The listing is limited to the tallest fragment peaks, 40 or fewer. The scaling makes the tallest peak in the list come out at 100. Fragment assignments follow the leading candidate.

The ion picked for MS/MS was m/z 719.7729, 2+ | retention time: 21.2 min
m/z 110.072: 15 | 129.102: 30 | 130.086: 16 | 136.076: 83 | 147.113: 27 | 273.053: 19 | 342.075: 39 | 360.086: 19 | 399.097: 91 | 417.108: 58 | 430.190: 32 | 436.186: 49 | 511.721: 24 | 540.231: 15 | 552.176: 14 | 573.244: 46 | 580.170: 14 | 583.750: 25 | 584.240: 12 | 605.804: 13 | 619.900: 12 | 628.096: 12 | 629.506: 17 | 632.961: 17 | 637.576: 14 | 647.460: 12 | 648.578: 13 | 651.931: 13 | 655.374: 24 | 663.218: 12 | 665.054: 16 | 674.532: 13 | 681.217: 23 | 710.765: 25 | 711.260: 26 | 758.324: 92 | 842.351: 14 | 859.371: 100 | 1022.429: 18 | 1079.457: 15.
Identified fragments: {"y1 +K": 147.113, "y3 +C(cam)E": 436.186, "y4 +H": 573.244, "y6 +GQ": 758.324, "y7 +T": 859.371, "y7 2+": 430.190, "y8 +Y": 1022.429, "y8 2+": 511.721, "y9 +G": 1079.457, "y9 2+": 540.231, "y10 2+ +S": 583.750, "b2 +C(pyrocam)E": 273.053, "b3 +S": 360.086, "b4 +G": 417.108, "b5 +Y": 580.170, "b6 +T": 681.217, "y1-H2O": 129.102, "y1-NH3": 130.086, "y7-NH3": 842.351, "b3-H2O": 342.075, "b4-H2O": 399.097, "a5": 552.176, "precursor-H2O 2+": 710.765, "precursor-NH3 2+": 711.260, "Imm-H": 110.072, "Imm-Y": 136.076}
Proposed peptide: C(pyrocam)ESGYTGQHC(cam)EK (75%) / other (25%)

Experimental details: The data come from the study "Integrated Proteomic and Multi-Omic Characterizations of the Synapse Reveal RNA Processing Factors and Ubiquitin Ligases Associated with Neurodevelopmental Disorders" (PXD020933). The study covers Homo sapiens and Mus musculus. Recorded for this sample: strain: hiPSC-derived induced neurons; material: induced neurons; time: 3 weeks; extract: postsynaptic density fraction. The digestion used trypsin. Acquired on Q Exactive with HCD.